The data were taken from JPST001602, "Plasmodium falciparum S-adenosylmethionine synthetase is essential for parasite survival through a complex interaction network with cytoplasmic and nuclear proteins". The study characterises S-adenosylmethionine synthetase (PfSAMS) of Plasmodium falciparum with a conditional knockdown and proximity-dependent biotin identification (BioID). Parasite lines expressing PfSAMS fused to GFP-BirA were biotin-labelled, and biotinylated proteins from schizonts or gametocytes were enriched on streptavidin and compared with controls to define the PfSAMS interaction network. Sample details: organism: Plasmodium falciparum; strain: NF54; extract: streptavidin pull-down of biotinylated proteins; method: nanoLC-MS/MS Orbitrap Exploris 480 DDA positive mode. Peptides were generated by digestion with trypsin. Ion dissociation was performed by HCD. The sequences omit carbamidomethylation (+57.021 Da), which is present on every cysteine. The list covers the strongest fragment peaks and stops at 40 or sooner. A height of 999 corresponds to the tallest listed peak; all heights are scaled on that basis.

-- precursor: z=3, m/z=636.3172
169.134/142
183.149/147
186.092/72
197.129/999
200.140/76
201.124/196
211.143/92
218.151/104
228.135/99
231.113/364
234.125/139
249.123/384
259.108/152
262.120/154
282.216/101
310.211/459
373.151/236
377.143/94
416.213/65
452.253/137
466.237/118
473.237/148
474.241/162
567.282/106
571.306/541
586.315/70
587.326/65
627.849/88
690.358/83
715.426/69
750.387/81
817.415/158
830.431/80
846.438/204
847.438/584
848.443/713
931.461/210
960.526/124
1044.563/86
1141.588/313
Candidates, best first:
1. EFNFDLPINHLDSFAK [almost certain]
Mods: none
Theoretical neutral mass: 1905.9261 Da
Share of listed intensity explained: 37%
Backbone bonds with an ion: 8 of 15
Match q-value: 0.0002
Residues the ladder does not order: E1-D5, H10-L11, S13-F14, A15-K16
Fragment ions:
169.134/142 "?"
183.149/147 "?"
186.092/72 "?"
197.129/999 "?"
200.140/76 "y(2)-H2O"
201.124/196 "y(2)-NH3"
211.143/92 "?"
218.151/104 "y(2)"
228.135/99 "?"
231.113/364 "?"
234.125/139 "?"
249.123/384 "a(2)"
259.108/152 "b(2)-H2O"
262.120/154 "?"
282.216/101 "?"
310.211/459 "?"
373.151/236 "b(3)-H2O"
377.143/94 "?"
416.213/65 "?"
452.253/137 "y(4)"
466.237/118 "y(8) 2+"
473.237/148 "?"
474.241/162 "?"
567.282/106 "y(5)"
571.306/541 "y(10) 2+"
586.315/70 "?"
587.326/65 "?"
627.849/88 "y(11) 2+"
690.358/83 "int(PINHLD)"
715.426/69 "?"
750.387/81 "y(13)-NH3 2+"
817.415/158 "y(7)"
830.431/80 "?"
846.438/204 "?"
847.438/584 "?"
848.443/713 "?"
931.461/210 "y(8)"
960.526/124 "?"
1044.563/86 "y(9)"
1141.588/313 "y(10)"